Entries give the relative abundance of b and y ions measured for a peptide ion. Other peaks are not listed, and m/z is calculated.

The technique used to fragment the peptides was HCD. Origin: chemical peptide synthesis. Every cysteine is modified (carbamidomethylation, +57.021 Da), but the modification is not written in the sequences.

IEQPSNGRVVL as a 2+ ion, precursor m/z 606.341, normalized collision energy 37
132.102:30 <y1>
231.170:20 <y2>
243.134:190 <b2>
371.193:50 <b3>
421.248:60 <y8 2+>
543.361:60 <y5>
657.404:50 <y6>
744.436:140 <y7>
841.489:999 <y8>
969.548:140 <y9>
1080.580:20 <b10>
1098.590:40 <y10>

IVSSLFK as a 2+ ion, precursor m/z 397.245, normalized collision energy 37
147.113:470 <y1>
213.160:110 <b2>
294.181:999 <y2>
387.224:30 <b4>
407.265:140 <y3>
494.297:110 <y4>
581.329:400 <y5>
680.398:180 <y6>

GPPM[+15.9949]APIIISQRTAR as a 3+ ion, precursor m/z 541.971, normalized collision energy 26
155.081:190 <b2>
252.134:10 <b3>
399.170:20 <b4>
470.207:20 <b5>
577.854:110 <y10 2+>
613.372:80 <y11 2+>
686.890:70 <y12 2+>
735.417:999 <y13 2+>

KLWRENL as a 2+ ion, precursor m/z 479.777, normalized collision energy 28
132.102:30 <y1>
242.186:60 <b2>
246.145:10 <y2>
414.230:70 <b6 2+>
531.289:70 <y4>
713.409:20 <b5>
717.368:999 <y5>
827.452:30 <b6>
830.452:929 <y6>

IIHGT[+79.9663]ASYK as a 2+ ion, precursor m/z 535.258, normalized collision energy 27
147.113:50 <y1>
227.175:90 <b2>
310.176:40 <y2>
364.234:130 <b3>
397.208:20 <y3>
422.173:999 <y7 2+>
468.245:50 <y4>
478.716:180 <y8 2+>
673.307:10 <b6>
706.281:100 <y6>
760.339:10 <b7>
843.340:280 <y7>
923.402:10 <b8>
956.424:10 <y8>

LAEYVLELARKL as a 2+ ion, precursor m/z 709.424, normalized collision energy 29
185.128:679 <b2>
260.197:160 <y2>
314.171:799 <b3>
416.298:200 <y3>
471.311:80 <y8 2+>
477.234:400 <b4>
487.335:320 <y4>
552.842:280 <y9 2+>
576.303:280 <b5>
600.419:400 <y5>
617.364:480 <y10 2+>
652.882:480 <y11 2+>
689.387:80 <b6>
729.462:599 <y6>
818.429:80 <b7>
842.546:999 <y7>
941.614:440 <y8>
1104.678:280 <y9>
1158.652:80 <b10>
1233.720:160 <y10>

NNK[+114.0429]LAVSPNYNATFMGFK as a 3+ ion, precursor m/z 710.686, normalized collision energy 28
147.113:220 <y1>
229.093:90 <b2>
294.181:60 <y2>
351.203:180 <y3>
421.230:60 <b7 2+>
471.231:180 <b3>
482.243:190 <y4>
526.778:40 <b9 2+>
584.315:130 <b4>
629.312:220 <y5>
645.303:999 <y11 2+>
655.352:190 <b5>
665.331:60 <b11 2+>
688.819:350 <y12 2+>
730.359:490 <y6>
754.421:260 <b6>
801.396:589 <y7>
841.453:340 <b7>
915.439:749 <y8>
938.505:80 <b8>
951.483:100 <y16 2+>
1008.504:70 <y17 2+>
1052.548:140 <b9>
1078.503:410 <y9>
1289.598:240 <y11>
1376.630:60 <y12>